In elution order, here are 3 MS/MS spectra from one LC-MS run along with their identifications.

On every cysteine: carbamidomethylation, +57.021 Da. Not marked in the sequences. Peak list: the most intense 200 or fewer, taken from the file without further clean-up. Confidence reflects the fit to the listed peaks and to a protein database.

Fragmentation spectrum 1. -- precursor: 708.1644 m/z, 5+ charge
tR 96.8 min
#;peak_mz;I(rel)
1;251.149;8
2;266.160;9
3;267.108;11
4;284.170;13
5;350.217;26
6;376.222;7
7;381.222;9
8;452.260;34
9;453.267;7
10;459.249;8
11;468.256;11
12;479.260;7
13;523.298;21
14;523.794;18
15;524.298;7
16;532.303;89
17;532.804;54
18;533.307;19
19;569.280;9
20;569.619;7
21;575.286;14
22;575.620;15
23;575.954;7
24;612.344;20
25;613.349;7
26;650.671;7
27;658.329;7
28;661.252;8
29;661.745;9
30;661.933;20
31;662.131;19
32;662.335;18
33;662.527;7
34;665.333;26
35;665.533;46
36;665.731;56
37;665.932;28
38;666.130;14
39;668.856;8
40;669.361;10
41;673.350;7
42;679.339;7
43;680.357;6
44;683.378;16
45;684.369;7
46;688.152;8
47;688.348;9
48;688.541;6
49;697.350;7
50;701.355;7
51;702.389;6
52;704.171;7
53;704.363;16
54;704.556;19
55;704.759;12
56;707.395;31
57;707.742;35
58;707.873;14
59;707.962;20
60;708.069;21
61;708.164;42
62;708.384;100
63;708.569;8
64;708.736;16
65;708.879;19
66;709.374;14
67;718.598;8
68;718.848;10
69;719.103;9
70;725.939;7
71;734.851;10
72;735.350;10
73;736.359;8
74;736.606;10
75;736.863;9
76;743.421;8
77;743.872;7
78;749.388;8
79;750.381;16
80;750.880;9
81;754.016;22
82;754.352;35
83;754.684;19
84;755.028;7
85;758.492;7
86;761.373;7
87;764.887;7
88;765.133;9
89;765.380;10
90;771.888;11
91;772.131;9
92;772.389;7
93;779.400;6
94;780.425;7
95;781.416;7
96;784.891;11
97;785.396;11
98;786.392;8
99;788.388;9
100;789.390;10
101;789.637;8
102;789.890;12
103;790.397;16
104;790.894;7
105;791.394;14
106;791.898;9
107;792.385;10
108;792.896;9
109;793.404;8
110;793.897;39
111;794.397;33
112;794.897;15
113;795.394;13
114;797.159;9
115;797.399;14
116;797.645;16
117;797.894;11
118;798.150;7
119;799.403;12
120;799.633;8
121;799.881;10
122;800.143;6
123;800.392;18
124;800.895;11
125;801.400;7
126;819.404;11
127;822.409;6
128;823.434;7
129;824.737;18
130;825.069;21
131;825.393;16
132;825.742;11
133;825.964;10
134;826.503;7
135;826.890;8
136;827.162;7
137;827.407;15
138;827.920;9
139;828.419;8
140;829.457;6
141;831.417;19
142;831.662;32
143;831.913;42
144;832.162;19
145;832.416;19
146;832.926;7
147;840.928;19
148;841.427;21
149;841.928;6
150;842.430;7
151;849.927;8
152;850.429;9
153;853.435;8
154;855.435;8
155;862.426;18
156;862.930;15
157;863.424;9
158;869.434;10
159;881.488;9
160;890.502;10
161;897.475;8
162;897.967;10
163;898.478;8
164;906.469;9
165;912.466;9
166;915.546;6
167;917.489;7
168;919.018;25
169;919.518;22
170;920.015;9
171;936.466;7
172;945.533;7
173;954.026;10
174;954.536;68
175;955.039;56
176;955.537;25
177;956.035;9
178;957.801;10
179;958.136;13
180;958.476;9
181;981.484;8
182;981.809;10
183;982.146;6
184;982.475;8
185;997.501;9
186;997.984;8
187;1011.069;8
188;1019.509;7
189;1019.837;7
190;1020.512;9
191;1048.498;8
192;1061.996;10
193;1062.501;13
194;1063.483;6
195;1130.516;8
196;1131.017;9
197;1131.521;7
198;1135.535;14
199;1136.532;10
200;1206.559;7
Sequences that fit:
  VLHENFGIERGIMTTIHSYTGDQRVLDAPHK isolated at M+2	0.99
Cleavages seen: 14 of 30
Assigned peaks: 532.303 y9++, 665.731 y29^5 13C2, 532.804 y9++ 13C, 665.533 y29^5 13C, 793.897 y14++, 452.260 y4+, 794.397 y14++ 13C, 665.932 y29^5 13C3, 665.333 y29^5, 350.217 b3+, 825.069 b22+++ 13C, 523.298 y9-H2O++, 841.427 b15-H2O++ 13C, 840.928 b15-H2O++, 533.307 y9++ 13C2, 862.426 y15++, 523.794 y9-H2O++ 13C, 824.737 b22+++, 790.397 b14-H2O++, 704.363 p-NH3^5, 750.381 y13++, 575.620 y15+++ 13C, 794.897 y14++ 13C2, 862.930 y15++ 13C, 791.394 b14-H2O++ 13C2, 797.399 b7+, 575.286 y15+++, 284.170 y2+, 795.394 y14++ 13C3, 799.403 b14++, 785.396 y14-H2O++ 13C, 784.891 y14-H2O++, 897.967 b16-NH3++, 669.361 y12++ 13C, 863.424 y15++ 13C2, 850.429 b15++ 13C, 266.160 y2-H2O+, 750.880 y13++ 13C, 791.898 b14-H2O++ 13C3, 906.469 b16++, 381.222 y3+, 668.856 y12++, 897.475 b16-H2O++, 849.927 b15++, 575.954 y15+++ 13C2, 524.298 y9-H2O++ 13C2, 1019.837 y27+++ 13C, 479.260 b4+, 453.267 y4+ 13C, 1019.509 y27+++, 842.430 b15-H2O++ 13C3, 790.894 b14-H2O++ 13C, 841.928 b15-H2O++ 13C2

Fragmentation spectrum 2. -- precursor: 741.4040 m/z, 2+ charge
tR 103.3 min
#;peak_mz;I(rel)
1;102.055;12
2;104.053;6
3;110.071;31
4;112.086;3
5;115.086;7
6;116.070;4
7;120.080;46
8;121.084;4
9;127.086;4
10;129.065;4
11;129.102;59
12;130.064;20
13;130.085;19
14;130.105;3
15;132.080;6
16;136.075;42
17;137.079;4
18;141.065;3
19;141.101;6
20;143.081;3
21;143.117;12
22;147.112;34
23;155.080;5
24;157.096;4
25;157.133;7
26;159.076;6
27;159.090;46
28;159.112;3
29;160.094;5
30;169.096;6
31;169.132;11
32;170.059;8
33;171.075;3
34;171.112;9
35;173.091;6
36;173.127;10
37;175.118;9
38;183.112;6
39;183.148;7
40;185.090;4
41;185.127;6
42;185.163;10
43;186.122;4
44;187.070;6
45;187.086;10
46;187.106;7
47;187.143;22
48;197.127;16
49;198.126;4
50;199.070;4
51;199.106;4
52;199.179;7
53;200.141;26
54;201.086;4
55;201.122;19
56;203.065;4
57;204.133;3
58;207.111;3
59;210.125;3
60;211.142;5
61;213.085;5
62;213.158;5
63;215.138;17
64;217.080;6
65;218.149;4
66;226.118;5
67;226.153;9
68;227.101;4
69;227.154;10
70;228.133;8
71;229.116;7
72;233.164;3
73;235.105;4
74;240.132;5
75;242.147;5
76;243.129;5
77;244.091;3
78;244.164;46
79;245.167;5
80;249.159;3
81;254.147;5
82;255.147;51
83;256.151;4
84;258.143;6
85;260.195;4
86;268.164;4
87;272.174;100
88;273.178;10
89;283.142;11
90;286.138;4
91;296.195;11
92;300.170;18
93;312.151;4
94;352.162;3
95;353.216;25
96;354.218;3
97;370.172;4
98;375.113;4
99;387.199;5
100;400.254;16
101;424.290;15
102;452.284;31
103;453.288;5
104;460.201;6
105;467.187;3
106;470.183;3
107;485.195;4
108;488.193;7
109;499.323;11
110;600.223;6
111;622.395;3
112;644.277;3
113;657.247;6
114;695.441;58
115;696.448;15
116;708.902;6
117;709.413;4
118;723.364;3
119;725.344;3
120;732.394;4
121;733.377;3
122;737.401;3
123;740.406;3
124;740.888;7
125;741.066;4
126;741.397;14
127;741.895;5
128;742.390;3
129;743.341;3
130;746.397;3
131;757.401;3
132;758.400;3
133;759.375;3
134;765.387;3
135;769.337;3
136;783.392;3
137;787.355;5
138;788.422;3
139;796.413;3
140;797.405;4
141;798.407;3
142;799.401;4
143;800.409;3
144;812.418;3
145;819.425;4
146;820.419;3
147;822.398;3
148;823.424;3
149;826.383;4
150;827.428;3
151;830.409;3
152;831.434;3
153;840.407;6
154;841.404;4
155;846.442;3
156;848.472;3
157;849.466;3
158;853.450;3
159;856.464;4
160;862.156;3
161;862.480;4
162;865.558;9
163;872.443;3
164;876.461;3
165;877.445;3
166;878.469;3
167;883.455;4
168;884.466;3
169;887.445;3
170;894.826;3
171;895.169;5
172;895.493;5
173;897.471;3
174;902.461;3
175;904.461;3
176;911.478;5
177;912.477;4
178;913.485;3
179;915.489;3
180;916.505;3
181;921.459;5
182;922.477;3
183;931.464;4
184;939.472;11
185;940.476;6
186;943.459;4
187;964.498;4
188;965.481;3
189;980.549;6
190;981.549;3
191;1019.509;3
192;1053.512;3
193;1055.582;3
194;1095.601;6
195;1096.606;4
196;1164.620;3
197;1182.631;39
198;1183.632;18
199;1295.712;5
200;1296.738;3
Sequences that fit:
  WLSDN[Deamidated]GIPVVGVPK	0.95
Cleavages seen: 8 of 13
Assigned peaks: 272.174 a2+, 129.102 y1-H2O+, 695.441 y7+, 244.164 y2+, 159.090 immonium W, 1182.631 y12+, 147.112 y1+, 452.284 internal PVVGV, 353.216 internal PVVG, 130.085 y1-NH3+, 1183.632 y12+ 13C, 300.170 b2+, 400.254 y4+, 696.448 y7+ 13C, 741.397 p++, 296.195 internal PVV, 499.323 y5+, 273.178 a2+ 13C, 226.153 y2-H2O+, 600.223 b5-NH3+, 1095.601 y11+, 657.247 b6-NH3+, 1295.712 y13+, 387.199 b3+, 453.288 internal PVVGV 13C, 787.355 b7+, 245.167 y2+ 13C, 160.094 immonium W 13C, 254.147 internal GVP, 741.895 p++ 13C, 286.138 internal N[Deamidated]GI, 732.394 p-H2O++, 375.113 internal SDN[Deamidated]G, 268.164 internal GIP, 1096.606 y11+ 13C, 742.390 p++ 13C2, 354.218 internal PVVG 13C, 130.105 y1-H2O+ 13C, 1164.620 y12-H2O+

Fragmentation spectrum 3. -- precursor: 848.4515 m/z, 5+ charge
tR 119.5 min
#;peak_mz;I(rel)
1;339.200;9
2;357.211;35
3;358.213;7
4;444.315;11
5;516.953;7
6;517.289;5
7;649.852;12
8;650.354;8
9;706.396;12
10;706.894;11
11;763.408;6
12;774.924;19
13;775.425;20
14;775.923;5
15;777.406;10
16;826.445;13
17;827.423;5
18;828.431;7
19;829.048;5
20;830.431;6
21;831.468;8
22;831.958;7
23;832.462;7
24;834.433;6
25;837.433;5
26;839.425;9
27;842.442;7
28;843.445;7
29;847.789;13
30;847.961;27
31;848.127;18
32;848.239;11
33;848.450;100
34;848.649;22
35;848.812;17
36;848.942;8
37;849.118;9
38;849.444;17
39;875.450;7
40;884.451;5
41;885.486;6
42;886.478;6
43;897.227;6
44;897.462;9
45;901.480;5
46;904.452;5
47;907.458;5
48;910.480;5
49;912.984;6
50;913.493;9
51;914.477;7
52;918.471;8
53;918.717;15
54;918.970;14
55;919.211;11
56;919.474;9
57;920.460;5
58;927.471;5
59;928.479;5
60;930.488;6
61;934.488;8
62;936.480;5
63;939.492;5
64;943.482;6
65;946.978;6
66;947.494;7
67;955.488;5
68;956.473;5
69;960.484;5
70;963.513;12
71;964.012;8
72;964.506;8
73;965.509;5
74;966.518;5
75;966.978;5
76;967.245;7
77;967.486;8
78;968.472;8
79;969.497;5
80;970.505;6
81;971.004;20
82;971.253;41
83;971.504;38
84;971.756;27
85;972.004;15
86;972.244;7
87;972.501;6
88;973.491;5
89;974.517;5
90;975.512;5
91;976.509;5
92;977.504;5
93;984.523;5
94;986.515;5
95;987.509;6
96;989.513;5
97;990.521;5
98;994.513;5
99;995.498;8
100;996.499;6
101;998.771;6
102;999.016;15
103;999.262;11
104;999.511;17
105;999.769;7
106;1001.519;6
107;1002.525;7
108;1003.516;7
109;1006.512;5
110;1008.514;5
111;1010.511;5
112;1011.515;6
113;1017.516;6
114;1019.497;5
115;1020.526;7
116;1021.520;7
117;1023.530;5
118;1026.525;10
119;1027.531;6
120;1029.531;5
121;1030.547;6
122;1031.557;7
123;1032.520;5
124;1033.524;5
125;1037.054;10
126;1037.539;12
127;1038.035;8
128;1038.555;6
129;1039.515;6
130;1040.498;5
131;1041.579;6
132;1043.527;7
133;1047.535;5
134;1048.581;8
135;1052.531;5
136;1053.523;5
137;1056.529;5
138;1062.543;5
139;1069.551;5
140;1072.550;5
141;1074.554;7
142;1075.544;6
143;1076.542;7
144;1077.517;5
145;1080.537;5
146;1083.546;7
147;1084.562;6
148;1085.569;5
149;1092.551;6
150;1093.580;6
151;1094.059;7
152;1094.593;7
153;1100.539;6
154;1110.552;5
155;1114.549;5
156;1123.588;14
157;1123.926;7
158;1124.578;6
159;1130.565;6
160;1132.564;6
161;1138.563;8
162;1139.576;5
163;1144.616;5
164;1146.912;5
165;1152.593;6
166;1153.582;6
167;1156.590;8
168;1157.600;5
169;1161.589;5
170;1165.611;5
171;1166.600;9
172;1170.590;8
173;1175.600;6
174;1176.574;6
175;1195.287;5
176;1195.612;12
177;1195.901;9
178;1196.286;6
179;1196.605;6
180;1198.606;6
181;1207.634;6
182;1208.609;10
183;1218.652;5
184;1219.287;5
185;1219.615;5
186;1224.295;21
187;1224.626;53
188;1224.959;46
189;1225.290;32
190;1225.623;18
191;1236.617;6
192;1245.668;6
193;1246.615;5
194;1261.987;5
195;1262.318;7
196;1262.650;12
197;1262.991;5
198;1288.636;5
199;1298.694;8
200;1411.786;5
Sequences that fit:
  VKEPISSEYQYLREDLTLFTYLHLAADRPQTDALLK isolated at M+1	0.90
Cleavages seen: 16 of 35
Assigned peaks: 1224.626 y31+++ 13C, 1224.959 y31+++ 13C2, 357.211 b3+, 1225.290 y31+++ 13C3, 1224.295 y31+++, 775.425 y14++ 13C, 774.924 y14++, 706.396 y13++, 963.513 y17++, 649.852 y12++, 1195.612 y30+++ 13C, 1262.650 y32+++ 13C2, 444.315 y4+, 706.894 y13++ 13C, 848.239 p^5, 1026.525 b17++, 1037.054 y18++, 913.493 y16++ 13C, 339.200 b3-H2O+, 964.012 y17++ 13C, 650.354 y12++ 13C, 831.468 y15++, 967.486 b16-NH3++, 964.506 y17++ 13C2, 1156.590 b19++, 1298.694 y12+, 358.213 b3+ 13C, 516.953 y14+++, 828.431 y35^5, 1074.554 b18-NH3++, 1262.318 y32+++ 13C, 1198.606 b20-NH3++, 912.984 y16++, 1093.580 y19++, 885.486 y8+, 1017.516 b17-H2O++, 1261.987 y32+++, 517.289 y14+++ 13C, 1195.287 y30+++, 966.978 b16-H2O++, 1262.991 y32+++ 13C3, 775.923 y14++ 13C2, 1411.786 y13+, 1161.589 b10+, 1288.636 b21++

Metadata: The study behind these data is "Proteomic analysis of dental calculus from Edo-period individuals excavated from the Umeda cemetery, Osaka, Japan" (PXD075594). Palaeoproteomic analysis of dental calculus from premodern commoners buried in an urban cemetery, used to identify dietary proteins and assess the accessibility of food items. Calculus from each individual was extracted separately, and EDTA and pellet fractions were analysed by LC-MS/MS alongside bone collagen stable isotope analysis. Conditions of this sample: organism: Homo sapiens; material: dental calculus (archaeological). The protein sample was treated with trypsin for digestion. The measurements used Q Exactive Plus as the mass spectrometer and HCD for fragmentation.